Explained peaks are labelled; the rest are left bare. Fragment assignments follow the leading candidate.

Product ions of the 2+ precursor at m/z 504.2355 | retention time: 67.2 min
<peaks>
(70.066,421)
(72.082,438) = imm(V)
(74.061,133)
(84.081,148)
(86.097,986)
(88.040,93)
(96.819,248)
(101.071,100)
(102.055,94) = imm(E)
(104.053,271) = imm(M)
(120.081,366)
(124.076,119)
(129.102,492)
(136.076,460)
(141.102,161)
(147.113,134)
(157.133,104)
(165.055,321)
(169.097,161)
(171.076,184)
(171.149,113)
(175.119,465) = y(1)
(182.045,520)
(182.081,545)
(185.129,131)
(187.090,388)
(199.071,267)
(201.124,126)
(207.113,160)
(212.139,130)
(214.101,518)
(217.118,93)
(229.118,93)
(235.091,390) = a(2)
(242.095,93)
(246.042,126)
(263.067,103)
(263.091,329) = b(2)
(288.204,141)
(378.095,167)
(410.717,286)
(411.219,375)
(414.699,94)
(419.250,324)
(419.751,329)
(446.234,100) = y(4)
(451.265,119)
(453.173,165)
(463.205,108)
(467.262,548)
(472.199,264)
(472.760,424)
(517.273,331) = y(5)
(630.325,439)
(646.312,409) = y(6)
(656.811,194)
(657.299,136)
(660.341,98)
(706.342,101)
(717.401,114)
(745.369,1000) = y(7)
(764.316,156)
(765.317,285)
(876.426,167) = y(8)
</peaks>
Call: MMVEAAAER (prob. 99%)
Mods: none
Formula: C40H70N12O14S2
Theoretical neutral mass: 1006.4576 Da
Explained intensity: 24%
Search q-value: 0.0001
Order taken from the database: A6-E8

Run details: Experimental condition: organism: Synechococcus; treatment: uninfected. The proteins underwent trypsin digestion. Data were collected with HCD fragmentation on Q Exactive.